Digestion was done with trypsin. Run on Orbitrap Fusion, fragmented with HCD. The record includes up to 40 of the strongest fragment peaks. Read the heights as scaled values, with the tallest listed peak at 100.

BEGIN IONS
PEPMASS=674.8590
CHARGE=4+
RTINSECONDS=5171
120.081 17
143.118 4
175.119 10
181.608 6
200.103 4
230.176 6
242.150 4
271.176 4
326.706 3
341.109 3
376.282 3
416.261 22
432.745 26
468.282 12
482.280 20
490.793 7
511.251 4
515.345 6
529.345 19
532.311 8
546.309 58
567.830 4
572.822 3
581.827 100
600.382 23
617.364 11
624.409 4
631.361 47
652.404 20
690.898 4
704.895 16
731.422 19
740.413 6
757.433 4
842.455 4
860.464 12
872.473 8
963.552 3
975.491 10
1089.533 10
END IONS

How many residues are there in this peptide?
Number of residues: 23.

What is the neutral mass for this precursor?
By the relation M = (m/z − 1.00728) × 4, M is 2695.407 Da.

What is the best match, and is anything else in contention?
(+229.16)-LTAHPDVQAVFAQNDEMALGALR (very high)

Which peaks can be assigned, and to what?
| m/z | ion |
|---|---|
| 120.081 | F immonium |
| 175.119 | y_1 |
| 200.103 | internal QA |
| 242.150 | internal ALG |
| 271.176 | y_2-NH3 |
| 326.706 | b_4²⁺ |
| 416.261 | y_4 |
| 432.745 | b_6²⁺ |
| 482.280 | b_7²⁺ |
| 511.251 | internal PDVQA |
| 515.345 | b_3 |
| 529.345 | y_5 |
| 546.309 | b_8²⁺ |
| 572.822 | b_9-H2O²⁺ |
| 581.827 | b_9²⁺ |
| 600.382 | y_6 |
| 624.409 | a_4 |
| 631.361 | b_10²⁺ |
| 652.404 | b_4 |
| 704.895 | b_11²⁺ |
| 731.422 | y_7 |
| 740.413 | b_12²⁺ |
| 842.455 | y_8-H2O |
| 860.464 | y_8 |
| 963.552 | b_7 |
| 975.491 | y_9 |
| 1089.533 | y_10 |

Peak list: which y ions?
y1, y4, y5, y6, y7, y8, y9 and y10.

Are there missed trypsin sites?
No missed cleavages.

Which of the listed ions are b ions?
b3, b4, b6, b7, b8, b9, b10, b11 and b12.

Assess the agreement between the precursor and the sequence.
From the calculated m/z, 674.8561, an error of +4.2 ppm follows.